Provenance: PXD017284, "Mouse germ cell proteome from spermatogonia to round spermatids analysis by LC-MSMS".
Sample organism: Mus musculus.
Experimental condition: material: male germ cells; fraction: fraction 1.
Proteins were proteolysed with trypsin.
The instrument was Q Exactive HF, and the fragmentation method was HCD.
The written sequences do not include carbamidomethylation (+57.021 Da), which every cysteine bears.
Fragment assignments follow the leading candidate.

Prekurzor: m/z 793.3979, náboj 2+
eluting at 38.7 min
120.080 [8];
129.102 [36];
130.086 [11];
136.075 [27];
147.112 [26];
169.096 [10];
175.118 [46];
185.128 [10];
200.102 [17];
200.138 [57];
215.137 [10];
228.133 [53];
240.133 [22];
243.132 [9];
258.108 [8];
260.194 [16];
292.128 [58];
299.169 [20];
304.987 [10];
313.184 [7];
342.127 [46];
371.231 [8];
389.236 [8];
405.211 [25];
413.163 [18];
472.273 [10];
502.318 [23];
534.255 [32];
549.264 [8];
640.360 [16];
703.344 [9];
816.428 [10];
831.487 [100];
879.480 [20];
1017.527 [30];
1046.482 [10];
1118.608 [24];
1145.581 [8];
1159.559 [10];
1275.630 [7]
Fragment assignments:
- y1 +K, 147.112
- y5, 703.344
- y6 +I, 816.428
- y8 +N[Deamidated]D, 1046.482
- y9 +L, 1159.559
- b2 +NL, 228.133
- b3 +A, 299.169
- y1-H2O, 129.102
- y1-NH3, 130.086
- y4-NH3, 549.264
- a2, 200.138
- int. LAQ, 313.184
- imm(Y), 136.075
Matches:
  NLAQLN[Deamidated]DIHQQYK (95%)
Mods: deamidation on N6 | Molecular formula: C69H108N20O23 | Calculated monoisotopic mass: 1584.7896 Da | Mass error: -5.3 ppm | Explained intensity: 32% | Backbone bonds with an ion: 7 of 12 | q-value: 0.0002 | Protein: Coiled-coil domain-containing protein 134 (Ccdc134, Q8C7V8) | Stretches of unproven order: N1-L2, N6-D7, H9-Y12